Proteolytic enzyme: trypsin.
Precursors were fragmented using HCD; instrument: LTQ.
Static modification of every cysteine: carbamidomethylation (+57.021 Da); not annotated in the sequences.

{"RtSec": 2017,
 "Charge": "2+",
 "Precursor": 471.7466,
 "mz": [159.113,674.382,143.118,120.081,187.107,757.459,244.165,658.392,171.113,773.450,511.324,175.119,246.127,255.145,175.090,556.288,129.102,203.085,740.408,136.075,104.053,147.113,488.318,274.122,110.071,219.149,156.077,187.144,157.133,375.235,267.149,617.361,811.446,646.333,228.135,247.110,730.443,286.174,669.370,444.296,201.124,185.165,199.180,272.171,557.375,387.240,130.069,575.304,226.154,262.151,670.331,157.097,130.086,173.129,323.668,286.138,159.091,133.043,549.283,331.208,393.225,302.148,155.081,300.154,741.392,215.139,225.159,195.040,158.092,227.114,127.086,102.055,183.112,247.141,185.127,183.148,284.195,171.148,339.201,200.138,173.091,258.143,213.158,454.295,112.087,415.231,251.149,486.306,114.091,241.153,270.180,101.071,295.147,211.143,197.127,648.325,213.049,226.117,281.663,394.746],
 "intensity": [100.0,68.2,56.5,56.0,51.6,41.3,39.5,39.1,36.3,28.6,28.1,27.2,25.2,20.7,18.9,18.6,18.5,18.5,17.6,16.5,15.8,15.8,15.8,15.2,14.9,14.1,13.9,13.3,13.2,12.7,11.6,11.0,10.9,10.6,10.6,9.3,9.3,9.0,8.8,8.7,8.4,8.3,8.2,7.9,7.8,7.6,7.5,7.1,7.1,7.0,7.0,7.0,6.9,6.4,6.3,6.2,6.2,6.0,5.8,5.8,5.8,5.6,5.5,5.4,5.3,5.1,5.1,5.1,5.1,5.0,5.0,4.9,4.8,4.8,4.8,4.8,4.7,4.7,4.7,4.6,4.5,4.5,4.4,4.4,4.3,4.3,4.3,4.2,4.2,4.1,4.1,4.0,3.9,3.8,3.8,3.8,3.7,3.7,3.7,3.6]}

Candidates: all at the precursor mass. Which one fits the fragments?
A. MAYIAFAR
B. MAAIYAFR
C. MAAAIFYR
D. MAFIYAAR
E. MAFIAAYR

Choose B, MAAIYAFR. Counting the matched b and y ions gives 5 for A, 8 for B, 6 for C, 4 for D and 4 for E.

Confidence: firm, 99%
Fragment annotation: 104.05: imm(M) | 112.09: imm(R-NH3) | 120.08: imm(F) | 136.08: imm(Y) | 158.09: y1-NH3 | 175.09: a2 | 175.12: y1 | 203.09: b2 | 246.13: a3 | 274.12: b3 | 393.23: y3 | 556.29: y4 | 669.37: y5 | 740.41: y6 | 811.45: y7